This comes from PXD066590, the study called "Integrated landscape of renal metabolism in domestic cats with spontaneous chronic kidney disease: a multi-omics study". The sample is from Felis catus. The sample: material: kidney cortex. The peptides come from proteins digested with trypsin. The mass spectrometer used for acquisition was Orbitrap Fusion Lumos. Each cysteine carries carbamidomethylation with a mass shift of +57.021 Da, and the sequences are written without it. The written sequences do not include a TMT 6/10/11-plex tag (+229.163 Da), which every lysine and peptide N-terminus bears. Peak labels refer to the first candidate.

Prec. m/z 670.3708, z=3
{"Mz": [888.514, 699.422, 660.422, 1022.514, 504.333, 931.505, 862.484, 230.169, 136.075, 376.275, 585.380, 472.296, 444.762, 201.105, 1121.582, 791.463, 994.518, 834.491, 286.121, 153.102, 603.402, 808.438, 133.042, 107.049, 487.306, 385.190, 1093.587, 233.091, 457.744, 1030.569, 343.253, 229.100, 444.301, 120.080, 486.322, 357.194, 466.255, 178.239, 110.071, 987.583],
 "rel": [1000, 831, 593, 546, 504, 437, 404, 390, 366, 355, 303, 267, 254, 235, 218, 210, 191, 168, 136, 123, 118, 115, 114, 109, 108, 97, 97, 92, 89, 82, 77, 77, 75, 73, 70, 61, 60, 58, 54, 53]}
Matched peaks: y1 (376.28) | y2 (504.33) | y3 (603.40) | y4 (660.42) | y5 (791.46) | y6 (888.51) | y6^2 (444.76) | y7 (987.58) | b1 (343.25) | b2 (472.30) | b3 (585.38) | b4 (699.42) | b5 (862.48) | b6 (1022.51) | b7 (1121.58) | y2-H2O (486.32) | y2-NH3 (487.31) | a2 (444.30) | a5 (834.49) | a6 (994.52) | a7 (1093.59) | internal PM-CO (201.11) | internal PM (229.10) | internal PMG (286.12) | internal VPMG (385.19) | immonium C(cam) (133.04) | immonium Y (136.08) | intact tag (230.17)
Candidates:
* LELNYCVPMGVQK [99%]
Theoretical neutral mass: 2008.0891 Da; Matched intensity: 85%; Protein's organism: Felis catus; Measured neutral mass: 2008.091 Da